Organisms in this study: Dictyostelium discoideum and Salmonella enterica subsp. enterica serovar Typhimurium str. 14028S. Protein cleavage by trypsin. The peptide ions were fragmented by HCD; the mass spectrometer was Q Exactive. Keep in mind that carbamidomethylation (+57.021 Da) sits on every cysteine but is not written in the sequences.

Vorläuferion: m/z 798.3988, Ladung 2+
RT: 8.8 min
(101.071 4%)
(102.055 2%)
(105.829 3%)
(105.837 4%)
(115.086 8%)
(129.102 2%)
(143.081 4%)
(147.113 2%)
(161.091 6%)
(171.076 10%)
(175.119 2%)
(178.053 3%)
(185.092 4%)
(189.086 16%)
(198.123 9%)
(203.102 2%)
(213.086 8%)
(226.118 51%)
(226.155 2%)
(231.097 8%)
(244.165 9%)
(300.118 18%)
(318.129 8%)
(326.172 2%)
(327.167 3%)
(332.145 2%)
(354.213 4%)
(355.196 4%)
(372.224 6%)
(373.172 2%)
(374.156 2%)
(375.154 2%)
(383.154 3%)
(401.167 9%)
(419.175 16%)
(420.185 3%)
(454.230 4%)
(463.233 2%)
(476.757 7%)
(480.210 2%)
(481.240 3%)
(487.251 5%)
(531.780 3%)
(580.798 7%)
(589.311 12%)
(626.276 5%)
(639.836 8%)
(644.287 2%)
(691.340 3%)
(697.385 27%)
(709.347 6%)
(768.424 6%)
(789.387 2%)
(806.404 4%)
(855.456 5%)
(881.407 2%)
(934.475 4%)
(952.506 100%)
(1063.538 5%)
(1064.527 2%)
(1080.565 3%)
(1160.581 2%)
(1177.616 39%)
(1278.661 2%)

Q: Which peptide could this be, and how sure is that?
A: STETPQPSAPIDQPK
Match confidence: secure, 99%

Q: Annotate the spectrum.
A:
* 101.07 = Q immonium
* 102.06 = E immonium
* 129.10 = y1-H2O
* 147.11 = y1
* 161.09 = a2
* 171.08 = b2-H2O
* 185.09 = PS internal
* 189.09 = b2
* 198.12 = PQ-CO internal
* 203.10 = TE-CO internal
* 213.09 = TE-H2O internal
* 226.12 = PQ internal
* 226.16 = y2-H2O
* 231.10 = TE internal
* 244.17 = y2
* 300.12 = b3-H2O
* 318.13 = b3
* 326.17 = PID internal
* 327.17 = TPQ internal
* 332.15 = TET internal
* 354.21 = y3-H2O
* 355.20 = y3-NH3
* 372.22 = y3
* 401.17 = b4-H2O
* 419.18 = b4
* 454.23 = PIDQ internal
* 476.76 = y9++
* 481.24 = PQPSA internal
* 487.25 = y4
* 531.78 = y10-H2O++
* 580.80 = y11-NH3++
* 589.31 = y11++
* 626.28 = b6-H2O
* 639.84 = y12++
* 644.29 = b6
* 697.39 = y6
* 768.42 = y7
* 789.39 = prec-H2O++
* 855.46 = y8
* 952.51 = y9
* 1063.54 = y10-NH3
* 1080.57 = y10
* 1160.58 = y11-NH3
* 1177.62 = y11
* 1278.66 = y12

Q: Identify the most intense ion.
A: At m/z 952.506 the ion is y9, which denotes the last 9 residues (PSAPIDQPK), charge 1+.